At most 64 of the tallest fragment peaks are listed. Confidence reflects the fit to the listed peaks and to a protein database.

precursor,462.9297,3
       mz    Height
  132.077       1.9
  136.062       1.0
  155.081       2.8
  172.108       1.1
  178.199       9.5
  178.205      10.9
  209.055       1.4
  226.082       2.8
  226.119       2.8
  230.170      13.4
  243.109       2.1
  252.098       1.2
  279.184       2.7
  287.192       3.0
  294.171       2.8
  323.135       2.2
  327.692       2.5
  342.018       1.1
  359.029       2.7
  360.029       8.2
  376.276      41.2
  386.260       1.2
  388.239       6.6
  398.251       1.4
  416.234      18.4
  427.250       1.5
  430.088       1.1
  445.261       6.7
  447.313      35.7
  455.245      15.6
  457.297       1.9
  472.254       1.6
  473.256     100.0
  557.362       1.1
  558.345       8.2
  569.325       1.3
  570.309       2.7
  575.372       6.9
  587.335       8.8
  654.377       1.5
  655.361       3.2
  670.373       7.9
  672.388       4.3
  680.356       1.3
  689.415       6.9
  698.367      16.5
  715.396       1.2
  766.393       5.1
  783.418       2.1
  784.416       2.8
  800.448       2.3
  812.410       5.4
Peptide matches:
- [TMT6plex]-GEGPQNQAK[TMT6plex] [99%]
PTMs: a TMT 6/10/11-plex tag on the N-terminus and a TMT 6/10/11-plex tag on K9
Chemical formula: C53[13C]8H101N15[15N]2O19
Calculated monoisotopic mass: 1385.7669 Da
Share of listed intensity explained: 79%
Bond coverage: 8 of 8
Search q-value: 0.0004
Protein: Ribosome-binding protein 1 (Rrbp1, Q99PL5)
Protein's organism: Mus musculus
Measured neutral mass: 1385.767 Da
Order not shown by the fragments: none
Interpreted peaks: 155.08 -> internal-GP, 226.12 -> internal-PQ, 230.17 -> cleaved tag, 243.11 -> internal-QN, 287.19 -> b1, 376.28 -> y1, 388.24 -> a2, 416.23 -> b2, 445.26 -> a3, 447.31 -> y2, 455.25 -> b3-H2O, 473.26 -> b3, 557.36 -> y3-H2O, 558.35 -> y3-NH3, 570.31 -> b4, 575.37 -> y3, 670.37 -> a5, 672.39 -> y4-NH3, 680.36 -> b5-H2O, 689.42 -> y4, 698.37 -> b5, 784.42 -> a6, 800.45 -> y5-NH3, 812.41 -> b6

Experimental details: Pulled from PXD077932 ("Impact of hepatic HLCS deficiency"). Sample source (organism): Mus musculus. Experimental condition: run type: fraction series; material: liver; genotype: Hlcs floxed; time: 24 h fasted; tmt mix: eGFP-injected control and iCre-injected Hlcs liver knockout; fraction: 20. Enzymatic digestion was performed using trypsin. Fragment spectra were generated by HCD and measured on Orbitrap Fusion Lumos.